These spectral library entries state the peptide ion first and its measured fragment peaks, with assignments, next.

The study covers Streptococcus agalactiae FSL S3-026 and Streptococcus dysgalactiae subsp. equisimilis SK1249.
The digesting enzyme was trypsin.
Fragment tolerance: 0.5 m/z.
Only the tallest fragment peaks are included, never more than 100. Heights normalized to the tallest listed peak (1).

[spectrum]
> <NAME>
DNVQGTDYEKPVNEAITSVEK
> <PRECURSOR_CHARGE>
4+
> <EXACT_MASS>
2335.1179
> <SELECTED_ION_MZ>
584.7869
m/z (Th)	Abund	annotation
230.13	0.037	b2
282.41	0.029
329.21	0.029	b3
338.85	0.087	y6++
365.44	0.070
374.38	0.042
375.33	0.033
438.45	0.037
454.28	0.038
455.26	0.030
462.29	0.061	y4
463.51	0.030
467.24	0.029
471.48	0.050
485.07	0.038
490.51	0.033
496.30	0.037
513.44	0.042
523.50	0.041
524.61	0.053
525.49	0.056
528.05	0.044
530.82	0.246
536.50	0.037
538.60	0.031
539.40	0.056
540.23	0.057
541.48	0.044
542.49	0.098
543.43	0.031
547.38	0.041
548.59	0.115
549.28	0.068
550.20	0.031
551.05	0.071
551.85	0.077
552.79	0.039
554.59	1.000
556.12	0.039
557.38	0.057
558.19	0.042
559.09	0.057
562.43	0.065
563.36	0.440	y5
564.41	0.131	y5 M+1
565.37	0.076
566.30	0.365
567.25	0.590
568.24	0.229
569.13	0.102
570.18	0.105
571.48	0.208
572.46	0.105
573.37	0.110
574.62	0.394	y15+++
575.60	0.440	b10++
576.46	0.139
577.31	0.030
602.71	0.030
616.45	0.032
620.32	0.038
621.45	0.059
622.31	0.041
625.85	0.170
626.96	0.040
627.62	0.100	y17+++
628.47	0.033
648.81	0.033
651.08	0.030
656.50	0.060
657.48	0.035
658.48	0.036
664.03	0.086
664.86	0.053
670.23	0.089	y18+++
671.00	0.031
674.61	0.032
676.42	0.335	y6
677.45	0.110	y6 M+1
678.47	0.034
686.51	0.069
687.62	0.031
701.41	0.034
703.37	0.050
704.46	0.044
729.91	0.042
730.78	0.034
731.58	0.074
747.40	0.048	y7
748.46	0.029	y7 M+1
760.46	0.031
765.34	0.047
786.84	0.039
795.60	0.245	b14++
796.46	0.090
813.08	0.030
822.31	0.116
823.14	0.096
831.20	0.267	b15++
832.07	0.096
Match confidence: confident, 99%